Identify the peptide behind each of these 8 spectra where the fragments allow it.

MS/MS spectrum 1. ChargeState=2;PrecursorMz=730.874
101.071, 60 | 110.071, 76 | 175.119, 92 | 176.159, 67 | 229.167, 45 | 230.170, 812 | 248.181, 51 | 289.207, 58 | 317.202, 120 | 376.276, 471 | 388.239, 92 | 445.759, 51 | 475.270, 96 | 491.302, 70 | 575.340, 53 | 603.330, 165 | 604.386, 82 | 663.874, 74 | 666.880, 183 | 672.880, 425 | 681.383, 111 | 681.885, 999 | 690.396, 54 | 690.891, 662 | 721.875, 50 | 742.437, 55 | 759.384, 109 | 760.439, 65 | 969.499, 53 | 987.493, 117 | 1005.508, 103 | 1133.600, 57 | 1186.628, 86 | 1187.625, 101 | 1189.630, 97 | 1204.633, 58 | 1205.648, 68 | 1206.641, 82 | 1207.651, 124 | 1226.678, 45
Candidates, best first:
1. [TMT6plex]-SASQSS[Phospho]LDK[TMT6plex]: uncertain
2. [TMT6plex]-SASQS[Phospho]SLDK[TMT6plex]: uncertain
The doubt is over which residue is modified.
Protein match: C-Jun-amino-terminal kinase-interacting protein 4 (Spag9, A0A0G2K6E8)
Fragment assignments, taking the likeliest candidate:
- y1, 376.28
- y2, 491.30
- y3, 604.39
- b1, 317.20
- b2, 388.24
- b3, 475.27
- b4, 603.33
- y5-H3PO4, 760.44
- b6-H3PO4, 759.38
- b8-H3PO4, 987.49
- a1, 289.21
- p-H3PO4^2+, 681.89
- imm. Q, 101.07
- intact tag, 230.17

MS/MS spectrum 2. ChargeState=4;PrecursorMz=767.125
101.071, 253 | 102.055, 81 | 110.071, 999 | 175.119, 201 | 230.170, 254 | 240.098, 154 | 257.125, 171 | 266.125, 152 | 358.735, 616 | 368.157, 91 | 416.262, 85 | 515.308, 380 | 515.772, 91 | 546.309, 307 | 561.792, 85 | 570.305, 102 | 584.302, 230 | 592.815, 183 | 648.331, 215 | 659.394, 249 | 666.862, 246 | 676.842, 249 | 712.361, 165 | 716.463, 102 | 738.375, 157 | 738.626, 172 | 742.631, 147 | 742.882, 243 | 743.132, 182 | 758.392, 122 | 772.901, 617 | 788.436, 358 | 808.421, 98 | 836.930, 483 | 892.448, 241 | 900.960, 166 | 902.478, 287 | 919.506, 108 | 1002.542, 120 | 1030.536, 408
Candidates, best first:
1. [TMT6plex]-STQLENQHQGAPDTSDLMS[Phospho]PSK[TMT6plex]R: probable
Molecular formula: C118[13C]8H208N35[15N]2O47PS; Bond coverage: 11 of 22; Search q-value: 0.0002; Protein match: Integrator complex subunit 10 (Ints10, A0ABK0M081)
Fragment assignments:
- y1, 175.12
- y4, 716.46
- y4^2+, 358.74
- b3, 546.31
- b4, 659.39
- b5, 788.44
- b6, 902.48
- b7, 1030.54
- b8^2+, 584.30
- b9^2+, 648.33
- b10^2+, 676.84
- b11^2+, 712.36
- y7-H3PO4^2+, 515.31
- y10-H3PO4^2+, 666.86
- y12-H3PO4^2+, 772.90
- y13-H3PO4^2+, 808.42
- y14-H3PO4^2+, 836.93
- y15-H3PO4^2+, 900.96
- a7, 1002.54
- p-H3PO4^4+, 742.63
- internal-QGA, 257.13
- internal-QH, 266.13
- imm. Q, 101.07
- imm. E, 102.06
- imm. H, 110.07
- intact tag, 230.17
- p-H3PO4^4+ iso1, 742.88
- p-H3PO4^4+ iso2, 743.13

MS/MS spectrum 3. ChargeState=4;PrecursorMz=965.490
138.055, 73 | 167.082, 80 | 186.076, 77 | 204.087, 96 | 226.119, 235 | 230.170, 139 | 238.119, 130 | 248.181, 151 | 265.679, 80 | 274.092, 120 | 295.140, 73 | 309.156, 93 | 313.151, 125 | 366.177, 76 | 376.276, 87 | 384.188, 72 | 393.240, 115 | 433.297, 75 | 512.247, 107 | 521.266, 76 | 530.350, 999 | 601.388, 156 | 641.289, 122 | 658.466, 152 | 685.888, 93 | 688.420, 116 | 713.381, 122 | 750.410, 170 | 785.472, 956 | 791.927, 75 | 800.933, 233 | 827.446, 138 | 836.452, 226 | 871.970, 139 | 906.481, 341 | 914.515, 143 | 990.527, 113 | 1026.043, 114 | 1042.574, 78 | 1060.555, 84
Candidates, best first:
1. [TMT6plex]-AK[TMT6plex]PAAQSEEETAAS[Phospho]PAASPTPQSAQEPSAPGK[TMT6plex]: secure
Molecular formula: C153[13C]12H268N40[15N]3O60P; Bond coverage: 15 of 31; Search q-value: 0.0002; Protein match: Eukaryotic translation initiation factor 3 subunit B (Eif3b, Q4G061)
Fragment assignments:
- y1, 376.28
- y2, 433.30
- y3, 530.35
- y3^2+, 265.68
- y4, 601.39
- y5, 688.42
- y6, 785.47
- y6^2+, 393.24
- y7, 914.52
- y8, 1042.57
- y12^2+, 713.38
- b2, 658.47
- b9^2+, 685.89
- b10^2+, 750.41
- b11^2+, 800.93
- b12^2+, 836.45
- b13^2+, 871.97
- b11-H2O^2+, 791.93
- b12-H2O^2+, 827.45
- b14-H3PO4^2+, 906.48
- b16-H3PO4^2+, 990.53
- b17-H3PO4^2+, 1026.04
- internal-PQ, 226.12
- internal-PQS-H2O, 295.14
- internal-PQS, 313.15
- internal-PQSA, 384.19
- internal-PQSAQ, 512.25
- internal-PQSAQE, 641.29
- intact tag, 230.17

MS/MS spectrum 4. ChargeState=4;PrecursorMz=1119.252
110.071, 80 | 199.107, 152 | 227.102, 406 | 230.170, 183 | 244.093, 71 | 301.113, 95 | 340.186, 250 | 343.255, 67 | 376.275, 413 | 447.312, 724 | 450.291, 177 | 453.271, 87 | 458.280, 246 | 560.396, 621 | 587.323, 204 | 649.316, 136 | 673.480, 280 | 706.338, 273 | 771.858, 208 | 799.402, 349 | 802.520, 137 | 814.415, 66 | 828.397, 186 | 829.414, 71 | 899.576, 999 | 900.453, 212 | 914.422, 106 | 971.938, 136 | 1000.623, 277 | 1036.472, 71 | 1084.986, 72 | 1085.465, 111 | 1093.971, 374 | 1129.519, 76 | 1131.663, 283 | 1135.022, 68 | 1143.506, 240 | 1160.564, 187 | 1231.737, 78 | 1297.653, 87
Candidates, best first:
1. [TMT6plex]-IDEPDTPYHNMIGDDEDVC[Carbamidomethyl]SDS[Phospho]EGNEVMTPEILAK[TMT6plex]: uncertain
2. [TMT6plex]-IDEPDTPYHNMIGDDEDVC[Carbamidomethyl]S[Phospho]DSEGNEVMTPEILAK[TMT6plex]: uncertain
The doubt is over which residue is modified.
Protein match: Protein phosphatase inhibitor 2 (Ppp1r2, P50411)
Fragment assignments, taking the likeliest candidate:
- y1, 376.28
- y2, 447.31
- y3, 560.40
- y4, 673.48
- y5, 802.52
- y6, 899.58
- y6^2+, 450.29
- y7, 1000.62
- y8, 1131.66
- b1, 343.26
- b2, 458.28
- b3, 587.32
- b5, 799.40
- b6, 900.45
- b8, 1160.56
- b9^2+, 649.32
- b10^2+, 706.34
- b11^2+, 771.86
- b12^2+, 828.40
- b14^2+, 914.42
- b15^2+, 971.94
- b17^2+, 1093.97
- b18^2+, 1143.51
- b17-NH3^2+, 1085.47
- internal-TP, 199.11
- internal-EP, 227.10
- internal-NE, 244.09
- internal-EGN, 301.11
- internal-PEI, 340.19
- internal-PEIL, 453.27
- imm. H, 110.07
- intact tag, 230.17

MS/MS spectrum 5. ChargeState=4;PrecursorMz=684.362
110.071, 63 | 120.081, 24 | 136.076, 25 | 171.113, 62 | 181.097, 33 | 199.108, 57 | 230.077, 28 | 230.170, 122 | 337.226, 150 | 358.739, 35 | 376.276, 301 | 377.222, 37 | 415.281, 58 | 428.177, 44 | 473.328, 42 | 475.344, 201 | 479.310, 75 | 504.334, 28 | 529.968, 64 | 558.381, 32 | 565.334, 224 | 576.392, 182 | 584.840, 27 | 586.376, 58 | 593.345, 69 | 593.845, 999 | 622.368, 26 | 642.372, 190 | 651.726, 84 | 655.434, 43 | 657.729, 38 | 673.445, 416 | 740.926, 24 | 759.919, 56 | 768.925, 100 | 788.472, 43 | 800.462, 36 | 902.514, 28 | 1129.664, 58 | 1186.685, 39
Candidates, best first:
1. [TMT6plex]-K[TMT6plex]EIQGDGPPSS[Phospho]PTNDPTVK[TMT6plex]: favoured
2. [TMT6plex]-K[TMT6plex]EIQGDGPPS[Phospho]SPTNDPTVK[TMT6plex]: outside chance
The doubt is over which residue is modified.
Fragment assignments, taking the likeliest candidate:
- y1, 376.28
- y2, 475.34
- y3, 576.39
- y4, 673.45
- y4^2+, 337.23
- y5, 788.47
- y6, 902.51
- b2^2+, 358.74
- b3^2+, 415.28
- b4^2+, 479.31
- b6, 1129.66
- b6^2+, 565.33
- b7, 1186.69
- b7^2+, 593.85
- b8^2+, 642.37
- y3-H2O, 558.38
- y4-H2O, 655.43
- b7-H2O^2+, 584.84
- b11-H3PO4^2+, 768.93
- internal-PT-CO, 171.11
- internal-PT-H2O, 181.10
- internal-PT, 199.11
- internal-ND, 230.08
- internal-PTND, 428.18
- intact tag, 230.17

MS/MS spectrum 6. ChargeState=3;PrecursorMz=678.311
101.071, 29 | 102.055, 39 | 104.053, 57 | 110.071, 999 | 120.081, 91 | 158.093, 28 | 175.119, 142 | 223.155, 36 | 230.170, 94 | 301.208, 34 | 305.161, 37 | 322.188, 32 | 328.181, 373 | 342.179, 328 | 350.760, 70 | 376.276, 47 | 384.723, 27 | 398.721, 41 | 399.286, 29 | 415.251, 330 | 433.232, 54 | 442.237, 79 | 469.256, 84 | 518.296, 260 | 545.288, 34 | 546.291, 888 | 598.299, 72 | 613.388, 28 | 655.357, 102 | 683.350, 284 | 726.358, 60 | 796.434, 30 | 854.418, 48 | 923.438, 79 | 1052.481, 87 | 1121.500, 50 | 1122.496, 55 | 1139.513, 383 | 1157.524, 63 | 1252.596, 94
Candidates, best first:
1. [TMT6plex]-ANMHISES[Phospho]QQEFFR: probable
2. [TMT6plex]-ANMHIS[Phospho]ESQQEFFR: outside chance
The doubt is over which residue is modified.
Molecular formula: C82[13C]4H131N23[15N]O29PS; Bond coverage: 12 of 13; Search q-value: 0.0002; Protein match: Proliferation-inducing protein 13 (C13h1orf21, A6ICT2)
Fragment assignments, taking the likeliest candidate:
- y1, 175.12
- y2, 322.19
- y3, 469.26
- y4, 598.30
- y5, 726.36
- y6, 854.42
- b1, 301.21
- b2, 415.25
- b3, 546.29
- b4, 683.35
- b4^2+, 342.18
- b5, 796.43
- b5^2+, 398.72
- b6^2+, 442.24
- y1-NH3, 158.09
- y2-NH3, 305.16
- y7-H3PO4, 923.44
- y8-H3PO4, 1052.48
- y9-H3PO4, 1139.51
- y10-H3PO4, 1252.60
- b6-H2O^2+, 433.23
- a3, 518.30
- a4, 655.36
- imm. Q, 101.07
- imm. E, 102.06
- imm. M, 104.05
- imm. H, 110.07
- imm. F, 120.08
- intact tag, 230.17

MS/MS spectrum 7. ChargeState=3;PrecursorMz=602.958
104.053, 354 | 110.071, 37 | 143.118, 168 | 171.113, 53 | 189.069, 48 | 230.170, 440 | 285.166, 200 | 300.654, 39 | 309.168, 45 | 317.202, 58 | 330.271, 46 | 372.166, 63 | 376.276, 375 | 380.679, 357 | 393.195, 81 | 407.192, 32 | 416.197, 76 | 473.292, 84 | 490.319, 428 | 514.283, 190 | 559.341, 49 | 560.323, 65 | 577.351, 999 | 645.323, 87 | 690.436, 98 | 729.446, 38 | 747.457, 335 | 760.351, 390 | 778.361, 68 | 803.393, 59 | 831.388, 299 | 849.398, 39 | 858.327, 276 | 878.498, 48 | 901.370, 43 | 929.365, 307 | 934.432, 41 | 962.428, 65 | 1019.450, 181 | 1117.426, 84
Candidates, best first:
1. [TMT6plex]-SQS[Phospho]MDAMGLSNK[TMT6plex]: secure
Molecular formula: C65[13C]8H126N17[15N]2O27PS2; Bond coverage: 8 of 11; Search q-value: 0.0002; Protein match: Rap1 GTPase-activating protein (Rap1gap, A0A8I5ZN32)
Fragment assignments:
- y1, 376.28
- y2, 490.32
- y3, 577.35
- y4, 690.44
- y5, 747.46
- y6, 878.50
- b1, 317.20
- b5, 858.33
- b6, 929.37
- b8, 1117.43
- y2-NH3, 473.29
- y3-H2O, 559.34
- y3-NH3, 560.32
- y5-H2O, 729.45
- b3-H3PO4, 514.28
- b4-H3PO4, 645.32
- b5-H3PO4, 760.35
- b6-H3PO4, 831.39
- b7-H3PO4, 962.43
- b8-H3PO4, 1019.45
- a6, 901.37
- internal-GL-CO, 143.12
- internal-GL, 171.11
- internal-MG, 189.07
- imm. M, 104.05
- intact tag, 230.17

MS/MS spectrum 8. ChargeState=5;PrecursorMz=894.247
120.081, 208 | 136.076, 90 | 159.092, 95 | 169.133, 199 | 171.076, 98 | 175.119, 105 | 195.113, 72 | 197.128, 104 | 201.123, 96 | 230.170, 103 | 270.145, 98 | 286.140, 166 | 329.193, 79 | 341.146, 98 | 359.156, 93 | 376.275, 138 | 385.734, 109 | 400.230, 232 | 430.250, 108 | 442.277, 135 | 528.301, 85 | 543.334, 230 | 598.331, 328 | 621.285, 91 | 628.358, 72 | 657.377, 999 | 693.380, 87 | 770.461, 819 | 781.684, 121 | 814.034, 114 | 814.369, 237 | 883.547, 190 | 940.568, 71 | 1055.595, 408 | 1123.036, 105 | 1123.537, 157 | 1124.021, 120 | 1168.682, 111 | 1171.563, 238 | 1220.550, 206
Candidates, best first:
1. [TMT6plex]-EALNIIGDISTSTVSTPVPPPVDDTWLQNTSSHS[Phospho]PTPQR: uncertain
2. [TMT6plex]-EALNIIGDISTSTVSTPVPPPVDDTWLQNTSS[Phospho]HSPTPQR: outside chance
3. [TMT6plex]-EALNIIGDISTSTVSTPVPPPVDDTWLQNTS[Phospho]SHSPTPQR: outside chance
The doubt is over which residue is modified.
Protein match: Dynamin-2 (Dnm2, P39052)
Fragment assignments, taking the likeliest candidate:
- y1, 175.12
- y3, 400.23
- y5, 598.33
- y20^3+, 781.68
- y21^2+, 1220.55
- y21^3+, 814.03
- b2, 430.25
- b3, 543.33
- b4, 657.38
- b5, 770.46
- b6, 883.55
- b7, 940.57
- b8, 1055.60
- b9, 1168.68
- y20-H3PO4^2+, 1123.04
- y21-H3PO4^2+, 1171.56
- internal-PV-CO, 169.13
- internal-PP, 195.11
- internal-PV, 197.13
- internal-IS, 201.12
- internal-IGD, 286.14
- internal-PPPVDD, 621.29
- imm. W, 159.09
- intact tag, 230.17
- y21^3+ iso1, 814.37
- y20-H3PO4^2+ iso1, 1123.54

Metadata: Biological source: Rattus norvegicus. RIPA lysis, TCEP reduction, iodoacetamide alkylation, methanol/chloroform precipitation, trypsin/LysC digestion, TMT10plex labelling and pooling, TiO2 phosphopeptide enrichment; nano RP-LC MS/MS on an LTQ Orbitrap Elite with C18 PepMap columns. Enzyme used for proteolysis: trypsin. Instrument used: LTQ Orbitrap Elite.